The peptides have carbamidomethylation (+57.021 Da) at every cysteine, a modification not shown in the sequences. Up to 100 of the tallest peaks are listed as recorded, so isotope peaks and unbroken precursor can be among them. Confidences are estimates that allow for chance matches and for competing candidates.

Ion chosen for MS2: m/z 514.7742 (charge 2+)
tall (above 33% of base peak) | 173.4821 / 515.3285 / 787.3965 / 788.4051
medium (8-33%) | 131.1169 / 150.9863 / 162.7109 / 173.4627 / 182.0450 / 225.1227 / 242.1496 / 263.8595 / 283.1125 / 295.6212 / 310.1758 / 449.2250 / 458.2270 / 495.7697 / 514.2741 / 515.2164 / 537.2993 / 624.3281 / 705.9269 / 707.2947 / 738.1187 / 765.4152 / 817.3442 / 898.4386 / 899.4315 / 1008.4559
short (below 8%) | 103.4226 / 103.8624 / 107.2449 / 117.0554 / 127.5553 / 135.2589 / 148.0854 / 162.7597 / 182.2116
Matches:
* LQYSAGVYK (very strong)
Modifications: none
Calculated monoisotopic mass: 1027.5338 Da
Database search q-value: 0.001
Source protein: Orotidine 5'-phosphate decarboxylase (ura4, B6K3I0)
Organism: Schizosaccharomyces japonicus
Order taken from the database: A5-V7, Y8-K9
Interpreted peaks:
225.1227,b2-NH3
242.1496,b2
310.1758,y2
449.2250,y8-H2O++
458.2270,y8++
537.2993,y5
624.3281,y6
787.3965,y7
788.4051,y7 13C
898.4386,y8-NH3

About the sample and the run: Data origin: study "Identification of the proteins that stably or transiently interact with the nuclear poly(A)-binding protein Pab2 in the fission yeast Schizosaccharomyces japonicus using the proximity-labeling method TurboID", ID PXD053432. Sample origin: Schizosaccharomyces japonicus. Cells lysed in RIPA buffer; biotinylated proteins captured on streptavidin beads, trypsin-digested, desalted on SOLAµ plates; label-free nanoLC-MS/MS (Easy-nLC 1200, 60-min C18 gradient) on Orbitrap Fusion; MaxQuant search. Experimental condition: material: vegetative cells; genotype: parental strain (untagged); treatment: no bait (parental control); extract: streptavidin enrichment of biotinylated proteins. Proteins were digested with trypsin. Precursors were fragmented using HCD; instrument: Orbitrap Fusion.